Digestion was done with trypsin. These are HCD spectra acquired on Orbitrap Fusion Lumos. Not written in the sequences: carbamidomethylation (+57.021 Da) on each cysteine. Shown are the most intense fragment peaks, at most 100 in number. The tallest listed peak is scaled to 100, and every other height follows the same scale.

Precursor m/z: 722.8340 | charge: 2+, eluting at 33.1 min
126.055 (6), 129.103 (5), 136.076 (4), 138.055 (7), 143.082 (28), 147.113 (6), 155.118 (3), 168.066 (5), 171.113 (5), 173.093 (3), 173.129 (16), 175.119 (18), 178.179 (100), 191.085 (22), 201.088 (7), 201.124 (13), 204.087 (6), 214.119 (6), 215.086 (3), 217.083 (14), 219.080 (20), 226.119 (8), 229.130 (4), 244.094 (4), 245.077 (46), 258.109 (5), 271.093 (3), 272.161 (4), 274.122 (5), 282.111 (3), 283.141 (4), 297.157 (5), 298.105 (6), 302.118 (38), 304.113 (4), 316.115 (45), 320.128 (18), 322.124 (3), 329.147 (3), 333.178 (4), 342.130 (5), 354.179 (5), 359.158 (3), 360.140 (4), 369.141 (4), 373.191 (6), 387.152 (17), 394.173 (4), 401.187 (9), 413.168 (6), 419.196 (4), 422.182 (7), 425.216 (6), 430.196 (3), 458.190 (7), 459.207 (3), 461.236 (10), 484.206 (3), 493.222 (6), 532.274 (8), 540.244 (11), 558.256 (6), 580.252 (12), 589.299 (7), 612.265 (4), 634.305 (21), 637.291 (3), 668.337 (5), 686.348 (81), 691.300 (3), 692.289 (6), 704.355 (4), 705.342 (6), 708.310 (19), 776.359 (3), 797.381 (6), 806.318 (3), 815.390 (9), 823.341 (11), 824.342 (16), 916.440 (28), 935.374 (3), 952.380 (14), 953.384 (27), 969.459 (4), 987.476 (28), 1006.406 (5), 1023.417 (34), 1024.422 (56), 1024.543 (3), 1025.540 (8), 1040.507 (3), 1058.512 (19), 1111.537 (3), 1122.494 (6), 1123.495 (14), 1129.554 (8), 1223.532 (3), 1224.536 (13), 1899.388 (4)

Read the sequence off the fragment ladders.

The precursor m/z of 722.8340 at charge 2+ translates to a neutral mass of 1443.653 Da.

From the C-terminus, the y series, with water plus one proton (19.018) as its origin:
y1 147.113: +128.095 = K
y(n) 333.178: +186.065 = a gap that fits W, or A + D, or E + G (order open)
y(n) 461.236: +128.058 = a gap that fits Q, or A + G (order open)
y(n) 532.274: +71.038 = A
y(n) 589.299: +57.025 = G
y(n) 686.348: +97.049 = P
y(n) 815.390: +129.042 = E
y(n) 916.440: +101.050 = T
y(n) 987.476: +71.036 = A
y(n) 1058.512: +71.036 = A
y(n) 1129.554: +71.042 = A
How far from the last y ion to MH+? 315.11 = a gap that fits E + W (order open)

b ions read from the N-terminal end; the starting point is a proton (1.007):
b2 245.077: +244.070 = a gap that fits D + E, or M(+15.99) + P (order open)
b3 316.115: +71.038 = A
b4 387.152: +71.037 = A
b5 458.190: +71.038 = A

Result: <gap 244.070>AAAATEPGA<gap 128.058><gap 186.065>K, incomplete where a mass is shown.

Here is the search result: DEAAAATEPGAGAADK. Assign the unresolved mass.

Gap 244.070 -> DE (244.070)
Gap 128.058 -> GA (128.059)
Gap 186.065 -> AD (186.064)
Total: 1443.648 Da calculated, 1443.653 Da from the precursor.

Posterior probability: 99%
Explained peaks: 129.103 y1-H2O, 147.113 y1, 214.119 AAA internal, 217.083 a2, 226.119 PGA internal, 245.077 b2, 258.109 AAD internal, 283.141 PGAG internal, 298.105 b3-H2O, 316.115 b3, 333.178 y3, 354.179 PGAGA internal, 359.158 a4, 369.141 b4-H2O, 387.152 b4, 425.216 PGAGAA internal, 430.196 a5, 458.190 b5, 461.236 y5, 532.274 y6, 589.299 y7, 612.265 b7-H2O, 668.337 y8-H2O, 686.348 y8, 797.381 y9-H2O, 815.390 y9, 916.440 y10, 969.459 y11-H2O, 987.476 y11, 1040.507 y12-H2O, 1058.512 y12, 1111.537 y13-H2O, 1129.554 y13
Likely interfering peptide: SMTVAEDQSASCR (2+, m/z 721.31): 175.119 y1, 219.080 b2, 320.128 b3, 419.196 b4, 422.182 y3, 493.222 y4, 580.252 y5, 708.310 y6, 823.341 y7, 952.380 y8, 1023.417 y9, 1122.494 y10, 1223.532 y11